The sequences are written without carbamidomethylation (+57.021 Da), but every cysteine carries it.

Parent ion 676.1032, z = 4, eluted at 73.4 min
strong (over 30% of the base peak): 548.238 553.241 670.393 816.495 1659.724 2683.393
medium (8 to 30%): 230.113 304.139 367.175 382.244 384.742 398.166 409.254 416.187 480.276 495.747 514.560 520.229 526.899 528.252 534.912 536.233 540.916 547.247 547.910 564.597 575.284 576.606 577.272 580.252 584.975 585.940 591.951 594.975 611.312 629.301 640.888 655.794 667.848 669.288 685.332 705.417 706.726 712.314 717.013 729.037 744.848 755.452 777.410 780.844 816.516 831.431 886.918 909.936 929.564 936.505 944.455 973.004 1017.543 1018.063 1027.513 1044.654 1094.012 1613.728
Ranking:
1. GHADGMVSGAAHTTQHTILPALQFIK (90%)
Precursor mass error: +1.1 ppm; Bond coverage: 8 of 25; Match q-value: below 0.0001; Protein: Phosphate acetyltransferase (SAMN05444388_10446, A0A1M5M4L0); Protein positions: 488-513; Precursor neutral mass: 2700.384 Da; Residues the ladder does not order: G1-V7, S8-T13, T14-Q15, P20-A21, L22-K26
Fragment matches: y7 = 816.495; y8 +L = 929.564; y11²⁺ +HTI = 640.888; y13²⁺ +TQ = 755.452; y19²⁺ = 1017.543; b16³⁺ = 520.229; b17 +T = 1659.724; b18²⁺ +I = 886.918; b19³⁺ +L = 629.301; b21²⁺ +PA = 1027.513; b21³⁺ = 685.332; int(PALQFI) = 670.393

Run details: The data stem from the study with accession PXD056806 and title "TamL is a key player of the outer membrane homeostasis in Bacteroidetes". Source species: Flavobacterium johnsoniae. The study asks what the TamA-like lipoprotein TamL does in the Bacteroidota Flavobacterium johnsoniae, using an IPTG-controlled TamL depletion strain. Cells were grown with IPTG (TamL expressed) or without it (TamL depleted), and outer membrane fractions and outer membrane vesicles were compared by label-free proteomics, with lipidomics and pull-downs as further analyses. Recorded for this sample: medium: CYE medium. The peptides come from proteins digested with trypsin. The experiment used timsTOF Pro as its mass spectrometer.